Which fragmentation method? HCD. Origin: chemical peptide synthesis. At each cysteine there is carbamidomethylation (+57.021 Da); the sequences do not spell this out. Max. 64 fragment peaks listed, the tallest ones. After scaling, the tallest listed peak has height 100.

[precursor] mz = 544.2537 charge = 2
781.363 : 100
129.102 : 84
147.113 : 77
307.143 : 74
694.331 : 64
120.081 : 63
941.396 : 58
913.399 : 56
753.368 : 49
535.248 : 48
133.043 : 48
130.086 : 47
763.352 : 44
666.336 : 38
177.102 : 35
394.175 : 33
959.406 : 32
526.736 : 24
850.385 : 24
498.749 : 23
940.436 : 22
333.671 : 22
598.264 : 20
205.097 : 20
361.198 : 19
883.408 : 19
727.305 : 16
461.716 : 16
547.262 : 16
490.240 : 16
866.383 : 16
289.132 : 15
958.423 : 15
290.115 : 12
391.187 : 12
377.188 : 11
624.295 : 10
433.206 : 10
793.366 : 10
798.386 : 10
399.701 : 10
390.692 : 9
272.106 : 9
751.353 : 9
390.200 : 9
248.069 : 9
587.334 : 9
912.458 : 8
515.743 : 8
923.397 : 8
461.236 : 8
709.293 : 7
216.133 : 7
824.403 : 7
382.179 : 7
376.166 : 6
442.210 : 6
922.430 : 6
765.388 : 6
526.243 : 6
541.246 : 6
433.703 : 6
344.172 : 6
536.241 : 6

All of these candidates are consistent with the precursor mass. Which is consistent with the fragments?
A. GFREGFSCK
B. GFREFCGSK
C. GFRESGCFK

A, which is GFREGFSCK. b and y ions matched: 17 for A, 10 for B and 10 for C.

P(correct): 99%
Assignments:
immonium F 120.08
y1-H2O 129.10
y1-NH3 130.09
immonium C(cam) 133.04
y1 147.11
a2 177.10
b2 205.10
internal SC 248.07
y2-H2O 289.13
y2-NH3 290.12
y2 307.14
b3-NH3 344.17
b3 361.20
y3-H2O 376.17
b7-H2O²⁺ 382.18
b7²⁺ 391.19
y3 394.18
y7-H2O²⁺ 433.21
y7²⁺ 442.21
b4 490.24
y8²⁺ 515.74
parent-H2O²⁺ 535.25
y4 541.25
b5 547.26
y5 598.26
a6 666.34
b6 694.33
y6-H2O 709.29
y6 727.31
a7 753.37
b7-H2O 763.35
b7 781.36
y7-NH3 866.38
y7 883.41
a8 913.40
b8 941.40